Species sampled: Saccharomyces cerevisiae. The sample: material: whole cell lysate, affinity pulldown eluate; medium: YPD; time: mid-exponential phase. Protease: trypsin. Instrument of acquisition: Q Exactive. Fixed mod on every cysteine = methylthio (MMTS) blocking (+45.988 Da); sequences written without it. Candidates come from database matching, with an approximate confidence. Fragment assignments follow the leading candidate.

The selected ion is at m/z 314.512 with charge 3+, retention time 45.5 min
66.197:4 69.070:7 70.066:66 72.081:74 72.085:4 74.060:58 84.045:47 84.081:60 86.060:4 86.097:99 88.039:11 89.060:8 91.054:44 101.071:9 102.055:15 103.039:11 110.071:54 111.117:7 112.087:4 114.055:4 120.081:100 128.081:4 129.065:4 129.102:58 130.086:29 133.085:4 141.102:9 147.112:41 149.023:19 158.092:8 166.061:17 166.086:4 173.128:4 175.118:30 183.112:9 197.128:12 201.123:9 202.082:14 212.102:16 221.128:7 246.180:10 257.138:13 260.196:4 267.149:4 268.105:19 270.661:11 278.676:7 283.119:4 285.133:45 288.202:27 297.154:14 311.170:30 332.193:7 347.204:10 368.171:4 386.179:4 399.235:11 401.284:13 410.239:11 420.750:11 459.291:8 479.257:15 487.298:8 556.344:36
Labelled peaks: 147.112 y1, 74.060 y1^2, 246.180 y2, 173.128 y3^2, 459.291 y4, 556.344 y5, 278.676 y5^2, 347.204 y6^2, 386.179 b3, 129.102 y1-H2O, 130.086 y1-NH3, 368.171 b3-H2O, 221.128 a2, 311.170 int(PNV), 410.239 int(PNVV), 70.066 immonium P, 72.081 immonium V, 84.081 immonium K-NH3, 110.071 immonium H, 120.081 immonium F
Possible identities:
- TFHPNVVK, 99%
Modified residues: none
Molecular formula: C44H68N12O11
Theoretical neutral mass: 940.5131 Da
Cleavages seen: 6 of 7
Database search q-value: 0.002
Protein match: Saccharopine dehydrogenase [NADP(+), L-glutamate-forming] (LYS9, P38999)
Protein positions: 78-85
Species: Saccharomyces cerevisiae
Cleavage: one end was not made by the enzyme